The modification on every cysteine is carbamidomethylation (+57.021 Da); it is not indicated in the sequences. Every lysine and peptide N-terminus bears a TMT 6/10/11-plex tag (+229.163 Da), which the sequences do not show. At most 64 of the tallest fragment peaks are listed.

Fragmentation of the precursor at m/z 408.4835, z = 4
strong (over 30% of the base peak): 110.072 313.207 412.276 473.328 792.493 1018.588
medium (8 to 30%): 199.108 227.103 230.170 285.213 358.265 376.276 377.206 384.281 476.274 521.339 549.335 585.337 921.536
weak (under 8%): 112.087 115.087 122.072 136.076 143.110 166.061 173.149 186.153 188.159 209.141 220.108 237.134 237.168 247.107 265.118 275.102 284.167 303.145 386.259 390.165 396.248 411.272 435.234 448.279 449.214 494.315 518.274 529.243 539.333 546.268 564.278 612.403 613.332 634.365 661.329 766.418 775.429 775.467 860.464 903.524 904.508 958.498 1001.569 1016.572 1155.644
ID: M(+15.99)VHPEYRPK (99%)
Modified residues: oxidation on M1
Molecular formula: C68[13C]8H121N17[15N]2O18S
Theoretical neutral mass: 1629.9067 Da
Precursor mass error: -1.1 ppm
Intensity explained: 75%
Bonds covered: 7 of 8
Organism: Homo sapiens
Assignments:
* 110.07 = immonium H
* 1018.59 = y6
* 412.28 = b2-CH4SO
* 473.33 = y2
* 792.49 = y4
* 230.17 = cleaved tag
* 921.54 = y5
* 377.21 = b1
* 199.11 = int PE-CO
* 227.10 = int PE
* 585.34 = a3
* 549.34 = b3-CH4SO
* 476.27 = b2
* 376.28 = y1
* 358.27 = y1-H2O
* 448.28 = a2
* 546.27 = int PEYR
* 136.08 = immonium Y
* 903.52 = y5-H2O
* 612.40 = y3-NH3
* 775.47 = y4-NH3
* 112.09 = immonium R-NH3
* 1001.57 = y6-NH3
* 613.33 = b3
* 237.17 = y2^2
* 449.21 = int EYR
* 390.17 = int PEY
* 237.13 = int VH
* 209.14 = int VH-CO
* 904.51 = y5-NH3
* 775.43 = b5-CH4SO
* 1155.64 = y7

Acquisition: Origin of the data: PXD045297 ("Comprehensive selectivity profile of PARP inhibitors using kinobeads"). The sample derives from Homo sapiens. Sample conditions: material: lysate mix of HEK293, K-562, HepG2 cells and placenta; method: kinobeads pull-down, TMT labelled. Protein digestion was performed with trypsin.